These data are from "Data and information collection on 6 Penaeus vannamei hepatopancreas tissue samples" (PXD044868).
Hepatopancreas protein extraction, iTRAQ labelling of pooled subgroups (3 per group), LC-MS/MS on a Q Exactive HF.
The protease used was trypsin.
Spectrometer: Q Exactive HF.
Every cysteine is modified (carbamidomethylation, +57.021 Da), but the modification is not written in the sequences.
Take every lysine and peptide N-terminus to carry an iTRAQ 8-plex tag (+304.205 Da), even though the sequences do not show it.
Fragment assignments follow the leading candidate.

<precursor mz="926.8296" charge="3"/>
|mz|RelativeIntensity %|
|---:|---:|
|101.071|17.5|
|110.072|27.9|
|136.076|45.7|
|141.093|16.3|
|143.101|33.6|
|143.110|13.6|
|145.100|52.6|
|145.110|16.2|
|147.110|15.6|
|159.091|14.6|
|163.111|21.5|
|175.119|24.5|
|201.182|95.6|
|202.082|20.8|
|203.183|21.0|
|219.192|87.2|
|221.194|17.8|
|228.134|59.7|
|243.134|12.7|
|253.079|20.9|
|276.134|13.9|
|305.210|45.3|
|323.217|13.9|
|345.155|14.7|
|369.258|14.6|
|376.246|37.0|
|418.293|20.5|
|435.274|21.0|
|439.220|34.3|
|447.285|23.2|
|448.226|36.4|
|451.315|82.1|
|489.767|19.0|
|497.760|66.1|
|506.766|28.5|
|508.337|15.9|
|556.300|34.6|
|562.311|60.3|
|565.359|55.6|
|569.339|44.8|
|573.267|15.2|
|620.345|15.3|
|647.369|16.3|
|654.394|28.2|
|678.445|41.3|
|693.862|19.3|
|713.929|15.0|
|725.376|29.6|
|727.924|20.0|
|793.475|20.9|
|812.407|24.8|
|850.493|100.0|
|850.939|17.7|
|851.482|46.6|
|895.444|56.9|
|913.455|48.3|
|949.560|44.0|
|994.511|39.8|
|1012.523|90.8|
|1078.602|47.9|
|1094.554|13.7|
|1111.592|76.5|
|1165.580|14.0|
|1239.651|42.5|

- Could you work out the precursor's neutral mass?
  2777.467 Da; that is (m/z − 1.00728) times 3.

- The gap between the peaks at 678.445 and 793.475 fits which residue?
  Peak-to-peak difference 115.030; matches aspartate (D), residue mass 115.027.

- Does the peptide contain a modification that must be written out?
  The answer is no.

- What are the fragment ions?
  451.315 is y1 | 565.359 is y2 | 678.445 is y3 | 793.475 is y4 | 850.493 is y5 | 949.560 is y6 | 1078.602 is y7 | 376.246 is b1 | 447.285 is b2 | 562.311 is b3 | 725.376 is b4 | 812.407 is b5 | 913.455 is b6 | 1012.523 is b7 | 1111.592 is b8 | 1239.651 is b9 | 895.444 is b6-H2O | 994.511 is b7-H2O | 202.082 is int SN | 228.134 is int VQ | 243.134 is int IE | 276.134 is int QF | 101.071 is imm(Q) | 136.076 is imm(Y) | 305.210 is intact tag

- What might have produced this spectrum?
  AADYSTVVQFSNIEVGDLNK, probability 0.99

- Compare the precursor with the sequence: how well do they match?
  Since the calculated m/z is 926.8305, the error works out to -1.0 ppm.

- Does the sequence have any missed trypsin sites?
  No missed cleavages.

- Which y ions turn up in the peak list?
  y1, y2, y3, y4, y5, y6 and y7.